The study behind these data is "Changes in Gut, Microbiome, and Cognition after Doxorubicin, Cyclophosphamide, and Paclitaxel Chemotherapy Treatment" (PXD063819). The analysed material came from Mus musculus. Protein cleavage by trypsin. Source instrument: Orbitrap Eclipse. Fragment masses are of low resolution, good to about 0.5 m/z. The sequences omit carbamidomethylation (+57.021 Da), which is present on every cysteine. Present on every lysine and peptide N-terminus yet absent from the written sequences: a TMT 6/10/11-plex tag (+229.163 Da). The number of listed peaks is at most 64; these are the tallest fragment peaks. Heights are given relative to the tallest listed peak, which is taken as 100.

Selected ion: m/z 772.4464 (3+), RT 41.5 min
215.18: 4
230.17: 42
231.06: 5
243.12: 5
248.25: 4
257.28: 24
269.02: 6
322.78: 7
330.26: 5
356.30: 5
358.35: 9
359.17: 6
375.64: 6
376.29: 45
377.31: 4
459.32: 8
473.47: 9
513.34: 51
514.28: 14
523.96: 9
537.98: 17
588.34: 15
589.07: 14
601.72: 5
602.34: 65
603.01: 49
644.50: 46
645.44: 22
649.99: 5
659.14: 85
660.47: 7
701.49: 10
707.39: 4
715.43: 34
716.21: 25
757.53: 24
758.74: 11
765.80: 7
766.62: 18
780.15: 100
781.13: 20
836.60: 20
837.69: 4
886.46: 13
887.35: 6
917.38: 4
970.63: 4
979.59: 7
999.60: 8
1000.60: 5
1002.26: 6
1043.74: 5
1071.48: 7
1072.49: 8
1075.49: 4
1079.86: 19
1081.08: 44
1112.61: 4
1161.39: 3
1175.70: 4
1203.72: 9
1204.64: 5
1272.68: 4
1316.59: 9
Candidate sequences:
- QKTEEELLEIMHK (confidence 99%)
Modified residues: only the fixed ones
Theoretical neutral mass: 2314.3175 Da
Error: -0.1 ppm
Cleavages seen: 10 of 12
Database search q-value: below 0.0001
Source protein: Carboxylesterase 1F (Ces1f, Q91WU0)
Position in protein: 287-299
Protein's organism: Mus musculus
Measured neutral mass: 2314.317 Da
Stretches of unproven order: K2-E4
Fragment ions: {"y1": 376.29, "y2": 513.34, "y2^2+": 257.28, "y3": 644.50, "y3^2+": 322.78, "y4": 757.53, "y5": 886.46, "y6": 999.60, "y7": 1112.61, "y12^2+": 979.59, "b4^2+": 473.47, "b5^2+": 537.98, "b6": 1203.72, "b6^2+": 602.34, "b7": 1316.59, "b7^2+": 659.14, "b9^2+": 780.15, "b10^2+": 836.60, "b7-H2O^2+": 649.99, "a1": 330.26, "b2 or b8^2+": 715.43, "precursor-H2O^3+": 766.62, "y1 isotope": 377.31, "y2 isotope": 514.28, "y3 isotope": 645.44, "y5 isotope": 887.35, "y6 isotope": 1000.60, "b6 isotope": 1204.64}